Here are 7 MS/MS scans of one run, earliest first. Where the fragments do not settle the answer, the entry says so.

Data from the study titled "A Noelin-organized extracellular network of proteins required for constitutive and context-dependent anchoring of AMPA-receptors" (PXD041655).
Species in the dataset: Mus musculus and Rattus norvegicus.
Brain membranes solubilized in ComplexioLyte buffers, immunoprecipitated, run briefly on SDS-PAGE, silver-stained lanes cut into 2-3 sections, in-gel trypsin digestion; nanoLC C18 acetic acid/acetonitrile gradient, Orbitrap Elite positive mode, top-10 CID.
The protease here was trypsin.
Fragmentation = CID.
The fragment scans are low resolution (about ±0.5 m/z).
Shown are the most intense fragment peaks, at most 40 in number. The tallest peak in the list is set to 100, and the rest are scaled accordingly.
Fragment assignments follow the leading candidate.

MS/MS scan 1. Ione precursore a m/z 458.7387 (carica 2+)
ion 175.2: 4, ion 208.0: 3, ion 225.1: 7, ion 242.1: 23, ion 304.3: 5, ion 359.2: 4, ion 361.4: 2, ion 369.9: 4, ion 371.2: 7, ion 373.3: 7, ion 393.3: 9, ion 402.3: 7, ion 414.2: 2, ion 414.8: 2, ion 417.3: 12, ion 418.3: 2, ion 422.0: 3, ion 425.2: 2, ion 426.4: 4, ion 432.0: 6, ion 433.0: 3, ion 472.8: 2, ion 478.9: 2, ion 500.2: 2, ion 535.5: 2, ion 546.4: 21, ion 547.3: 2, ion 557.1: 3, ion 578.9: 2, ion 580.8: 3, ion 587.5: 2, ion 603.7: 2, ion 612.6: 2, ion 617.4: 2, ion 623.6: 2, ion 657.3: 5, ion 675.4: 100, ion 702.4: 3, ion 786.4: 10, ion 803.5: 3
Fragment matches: 175.2 -> y1 +R | 304.3 -> y2 +E | 417.3 -> y3 +L | 546.4 -> y4 +E | 675.4 -> y5 +E | 803.5 -> y6 +Q | 402.3 -> y6^2+ | 242.1 -> b2 +LQ | 371.2 -> b3 +E | 500.2 -> b4 +E | 657.3 -> y5-H2O | 786.4 -> y6-NH3 | 393.3 -> y6-H2O^2+ | 225.1 -> b2-NH3 | 418.3 -> y3 isotope | 547.3 -> y4 isotope
Match: LQEELER - 90%
Mass error: -3.6 ppm; Precursor neutral mass: 915.463 Da

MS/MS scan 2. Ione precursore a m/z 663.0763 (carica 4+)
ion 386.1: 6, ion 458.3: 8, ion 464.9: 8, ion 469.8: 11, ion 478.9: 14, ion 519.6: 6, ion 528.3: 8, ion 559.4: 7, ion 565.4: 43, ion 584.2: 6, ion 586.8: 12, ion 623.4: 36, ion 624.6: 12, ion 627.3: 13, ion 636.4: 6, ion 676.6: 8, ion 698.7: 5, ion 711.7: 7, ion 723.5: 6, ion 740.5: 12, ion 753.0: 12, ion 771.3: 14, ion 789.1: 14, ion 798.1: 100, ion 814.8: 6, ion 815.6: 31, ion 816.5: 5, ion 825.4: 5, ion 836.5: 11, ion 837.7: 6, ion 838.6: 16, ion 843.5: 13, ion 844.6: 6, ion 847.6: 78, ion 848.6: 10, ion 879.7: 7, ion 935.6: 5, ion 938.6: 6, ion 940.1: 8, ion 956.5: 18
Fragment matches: 458.3 -> y4 | 771.3 -> y7 +PTD | 386.1 -> y7^2+ | 740.5 -> y15^2+ | 798.1 -> y16^2+ +N(deam) | 847.6 -> y17^2+ +V | 565.4 -> y17^3+ | 843.5 -> b8 | 956.5 -> b9 +I | 478.9 -> b9^2+ | 940.1 -> b19^2+ | 789.1 -> y16-H2O^2+ | 838.6 -> y17-H2O^2+ | 528.3 -> b10^2+ or a5 | 627.3 -> b6 or b19^3+ | 676.6 -> y13^2+ or b14-H2O^2+ | 844.6 -> b8 isotope
Match: FSHLAADTIVN(deam)GAATSHLAPTDPADR - 95%
Mass error: -2.6 ppm; From protein: Huntingtin-interacting protein 1-related protein (Hip1r, Q9JKY5); Precursor neutral mass: 2648.276 Da

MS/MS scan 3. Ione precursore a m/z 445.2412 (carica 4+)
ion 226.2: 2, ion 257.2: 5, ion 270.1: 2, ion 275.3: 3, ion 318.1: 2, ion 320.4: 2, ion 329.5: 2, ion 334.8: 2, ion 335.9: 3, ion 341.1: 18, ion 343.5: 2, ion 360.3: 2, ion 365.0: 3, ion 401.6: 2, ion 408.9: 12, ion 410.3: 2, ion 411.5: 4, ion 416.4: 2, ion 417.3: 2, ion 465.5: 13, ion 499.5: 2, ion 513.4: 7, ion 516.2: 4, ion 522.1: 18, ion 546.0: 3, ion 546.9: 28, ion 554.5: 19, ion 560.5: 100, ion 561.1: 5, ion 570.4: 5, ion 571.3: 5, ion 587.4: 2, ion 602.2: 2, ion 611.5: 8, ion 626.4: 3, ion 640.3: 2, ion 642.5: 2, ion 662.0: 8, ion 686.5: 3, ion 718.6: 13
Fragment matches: 416.4 -> y3 +LRK | 513.4 -> y4 +P | 642.5 -> y5 +E | 408.9 -> y6^2+ +C(pam) | 465.5 -> y7^2+ +L | 546.9 -> y8^2+ +Y | 611.5 -> y9^2+ +E | 662.0 -> y10^2+ +T | 718.6 -> y11^2+ +I | 522.1 -> y12^3+ +K | 686.5 -> b6 | 554.5 -> y13-H2O^3+
Match: VDKITEYLC(pam)EPLRK - 90%
Mass error: -4.9 ppm; Precursor neutral mass: 1776.936 Da

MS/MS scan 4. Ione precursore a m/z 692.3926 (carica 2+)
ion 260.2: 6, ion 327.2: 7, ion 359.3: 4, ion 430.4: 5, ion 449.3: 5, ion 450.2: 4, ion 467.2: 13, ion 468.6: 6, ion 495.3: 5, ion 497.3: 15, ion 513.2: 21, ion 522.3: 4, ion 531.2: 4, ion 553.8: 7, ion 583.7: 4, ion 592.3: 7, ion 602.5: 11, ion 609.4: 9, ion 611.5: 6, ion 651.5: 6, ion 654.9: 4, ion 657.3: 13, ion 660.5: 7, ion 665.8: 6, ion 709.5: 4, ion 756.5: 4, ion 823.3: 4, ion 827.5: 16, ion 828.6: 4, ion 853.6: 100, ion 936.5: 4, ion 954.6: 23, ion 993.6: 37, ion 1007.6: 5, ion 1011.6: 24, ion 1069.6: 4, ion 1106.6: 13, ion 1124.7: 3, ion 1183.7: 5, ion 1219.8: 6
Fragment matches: 359.3 -> y3 +VLK | 657.3 -> y6 +NLA | 756.5 -> y7 +V | 853.6 -> y8 +P | 1011.6 -> y10 +GT | 531.2 -> b6 | 993.6 -> y10-H2O | 497.3 -> y10-H2O^2+ | 513.2 -> b6-H2O | 709.5 -> b8-H2O | 823.3 -> b9-H2O | 1007.6 -> b11-H2O | 1106.6 -> b12-H2O | 1219.8 -> b13-H2O | 954.6 -> y9 or b10
Match: GS(fo)SLGTPVNLAVLK - 35%; GSS(fo)LGTPVNLAVLK - 30%; (fo)-GSSLGTPVNLAVLK - 20%; something unlisted - 15%
The fragments leave the site open.
From protein: Isoform Flip of Glutamate receptor 2 (Gria2, P19491-2); Precursor neutral mass: 1382.771 Da

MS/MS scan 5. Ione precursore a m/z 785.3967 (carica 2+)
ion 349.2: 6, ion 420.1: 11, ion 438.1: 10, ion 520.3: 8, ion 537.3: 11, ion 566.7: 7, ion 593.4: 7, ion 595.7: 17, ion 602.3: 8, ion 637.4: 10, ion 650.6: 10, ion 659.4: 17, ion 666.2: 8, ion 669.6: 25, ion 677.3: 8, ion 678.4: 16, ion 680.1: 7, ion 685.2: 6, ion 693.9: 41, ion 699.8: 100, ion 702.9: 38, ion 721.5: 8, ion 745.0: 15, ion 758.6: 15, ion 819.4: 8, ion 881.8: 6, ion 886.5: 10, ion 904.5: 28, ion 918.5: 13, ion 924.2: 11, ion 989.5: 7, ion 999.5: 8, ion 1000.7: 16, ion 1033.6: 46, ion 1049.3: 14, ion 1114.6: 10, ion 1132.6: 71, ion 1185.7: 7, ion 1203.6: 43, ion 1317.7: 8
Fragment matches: 438.1 -> y4 | 537.3 -> y5 +V | 666.2 -> y6 +E | 678.4 -> y12^2+ | 677.3 -> b6 | 904.5 -> b8 +NL | 1033.6 -> b9 +E | 1132.6 -> b10 +V | 566.7 -> b10^2+ | 1203.6 -> b11 +A | 602.3 -> b11^2+ | 1317.7 -> b12 +N | 702.9 -> b13^2+ +S | 349.2 -> y3-H2O | 420.1 -> y4-H2O | 520.3 -> y5-NH3 | 659.4 -> b6-H2O | 886.5 -> b8-H2O | 1114.6 -> b10-H2O | 1185.7 -> b11-H2O | 593.4 -> b11-H2O^2+ | 693.9 -> b13-H2O^2+
Match: LTPHIDNLEVANSF - 99%
Mass error: -2.9 ppm; Precursor neutral mass: 1568.779 Da

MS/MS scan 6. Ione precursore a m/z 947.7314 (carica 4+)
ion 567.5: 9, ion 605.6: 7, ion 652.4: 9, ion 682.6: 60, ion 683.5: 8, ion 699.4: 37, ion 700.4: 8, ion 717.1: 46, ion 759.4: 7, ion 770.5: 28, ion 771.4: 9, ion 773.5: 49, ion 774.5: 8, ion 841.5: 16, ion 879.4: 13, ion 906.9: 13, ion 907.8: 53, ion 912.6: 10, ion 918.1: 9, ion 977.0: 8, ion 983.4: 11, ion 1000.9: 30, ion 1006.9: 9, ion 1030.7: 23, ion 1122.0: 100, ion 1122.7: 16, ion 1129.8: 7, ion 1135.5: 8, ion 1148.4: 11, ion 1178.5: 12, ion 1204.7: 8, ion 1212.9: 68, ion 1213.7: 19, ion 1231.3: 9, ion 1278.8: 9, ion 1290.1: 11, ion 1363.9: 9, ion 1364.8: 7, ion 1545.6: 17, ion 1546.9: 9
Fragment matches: 699.4 -> y7 | 770.5 -> y8 +A | 841.5 -> y9 +A | 605.6 -> y13^2+ | 1363.9 -> y15 +PG | 682.6 -> y15^2+ | 1122.0 -> y23^2+ | 1178.5 -> y24^2+ +I | 567.5 -> b11^2+ | 652.4 -> b13^2+ +VA | 717.1 -> b14^2+ +E | 773.5 -> b15^2+ +I | 879.4 -> b17^2+ +PD | 1212.9 -> b23^2+ | 1290.1 -> b25^2+ +PG | 1204.7 -> a12 | 700.4 -> y7 isotope | 771.4 -> y8 isotope | 1364.8 -> y15 isotope
Match: HSEEGLGPVQVVAEIPDQPEALQPGPGITAAPVDSGPK picked at isotope +1 - 80%; HSEEGLGPVQVVAEIPDQPEALQ(deam)PGPGITAAPVDSGPK - 5%; something unlisted - 15%
Deamidation and a 13C precursor both add about 1 Da.
From protein: Proline-rich transmembrane protein 2 (Prrt2, E9PUL5); Precursor neutral mass: 3786.896 Da (M+1 peak)

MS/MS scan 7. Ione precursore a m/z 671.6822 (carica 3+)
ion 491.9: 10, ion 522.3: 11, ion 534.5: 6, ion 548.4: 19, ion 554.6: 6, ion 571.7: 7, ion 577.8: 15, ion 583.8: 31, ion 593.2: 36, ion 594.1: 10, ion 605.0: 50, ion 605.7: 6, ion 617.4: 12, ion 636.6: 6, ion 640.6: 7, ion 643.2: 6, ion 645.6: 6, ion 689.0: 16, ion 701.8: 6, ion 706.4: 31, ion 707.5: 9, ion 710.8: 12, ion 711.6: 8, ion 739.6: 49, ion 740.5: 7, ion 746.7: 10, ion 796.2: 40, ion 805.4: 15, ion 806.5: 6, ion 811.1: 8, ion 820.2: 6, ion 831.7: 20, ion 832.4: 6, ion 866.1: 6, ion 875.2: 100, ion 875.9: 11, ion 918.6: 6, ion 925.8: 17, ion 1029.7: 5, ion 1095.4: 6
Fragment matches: 522.3 -> y4 | 593.2 -> y5 +A | 706.4 -> y6 +I | 805.4 -> y7 +V | 918.6 -> y8 +L | 689.0 -> y12^2+ | 739.6 -> y13^2+ +T | 796.2 -> y14^2+ +L | 831.7 -> y15^2+ +A | 875.2 -> y16^2+ +S | 583.8 -> y16^3+ | 925.8 -> y17^2+ +T | 617.4 -> y17^3+ | 491.9 -> b9^2+ | 1095.4 -> b10 +I | 548.4 -> b10^2+ | 605.0 -> b11^2+ +L | 710.8 -> b13^2+ +VI | 746.7 -> b14^2+ +A | 811.1 -> b15^2+ +E | 866.1 -> y16-H2O^2+ | 594.1 -> y5 isotope | 707.5 -> y6 isotope | 806.5 -> y7 isotope
Match: YTSALTHDAILVIAEAFR with a sodium ion in place of a proton (+21.982 Da) (unlocalised) - 90%
Precursor neutral mass: 2012.025 Da